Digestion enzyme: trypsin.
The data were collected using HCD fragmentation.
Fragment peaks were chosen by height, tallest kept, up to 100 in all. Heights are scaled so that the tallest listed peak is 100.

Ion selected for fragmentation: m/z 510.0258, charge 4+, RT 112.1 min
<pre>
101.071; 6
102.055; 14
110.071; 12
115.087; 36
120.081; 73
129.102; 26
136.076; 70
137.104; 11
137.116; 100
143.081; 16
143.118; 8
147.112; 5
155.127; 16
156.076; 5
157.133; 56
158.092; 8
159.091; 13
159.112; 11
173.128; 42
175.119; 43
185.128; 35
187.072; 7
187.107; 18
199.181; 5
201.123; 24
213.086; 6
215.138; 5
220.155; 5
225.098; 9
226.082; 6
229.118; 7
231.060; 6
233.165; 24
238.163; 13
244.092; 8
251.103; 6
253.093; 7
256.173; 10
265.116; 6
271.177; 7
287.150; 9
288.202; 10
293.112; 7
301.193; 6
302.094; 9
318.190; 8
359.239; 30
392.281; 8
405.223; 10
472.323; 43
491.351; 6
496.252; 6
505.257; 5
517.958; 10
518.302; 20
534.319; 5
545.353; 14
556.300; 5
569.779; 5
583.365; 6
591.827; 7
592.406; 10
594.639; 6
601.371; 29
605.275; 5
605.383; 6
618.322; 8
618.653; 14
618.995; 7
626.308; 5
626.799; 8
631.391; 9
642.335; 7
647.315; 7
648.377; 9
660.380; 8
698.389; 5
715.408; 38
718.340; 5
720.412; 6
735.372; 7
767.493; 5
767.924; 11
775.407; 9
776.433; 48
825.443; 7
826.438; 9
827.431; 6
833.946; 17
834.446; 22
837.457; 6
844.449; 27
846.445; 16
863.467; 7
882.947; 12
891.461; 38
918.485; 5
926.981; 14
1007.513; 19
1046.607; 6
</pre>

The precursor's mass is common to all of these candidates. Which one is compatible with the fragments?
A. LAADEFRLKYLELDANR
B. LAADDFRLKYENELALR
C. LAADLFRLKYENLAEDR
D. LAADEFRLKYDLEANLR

LAADDFRLKYENELALR, candidate B.

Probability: 0.99
Peak labels: imm E at 102.055, internal AA-28 at 115.087, imm F at 120.081, imm Y at 136.076, internal AA at 143.081, a2 at 157.133, y1-17 at 158.092, y1 at 175.119, b2 at 185.128, internal AD at 187.072, internal EN-18 at 226.082, internal DD at 231.060, internal EN at 244.092, internal YE-28 at 265.116, y2-17 at 271.177, y2 at 288.202, internal YE at 293.112, y3 at 359.239, y4 at 472.323, y12(3+) at 517.958, internal FRLK at 545.353, y13(3+) at 556.300, y14(3+) at 594.639, y5 at 601.371, y15(3+) at 618.322, y15(3+) M+1 at 618.653, y6 at 715.408, y12-17(2+) at 767.924, y12(2+) at 776.433, y7-18 at 826.438, y7-17 at 827.431, y13(2+) at 833.946, y13(2+) M+1 at 834.446, y7 at 844.449, y14-17(2+) at 882.947, y14(2+) at 891.461, y15(2+) at 926.981, y8 at 1007.513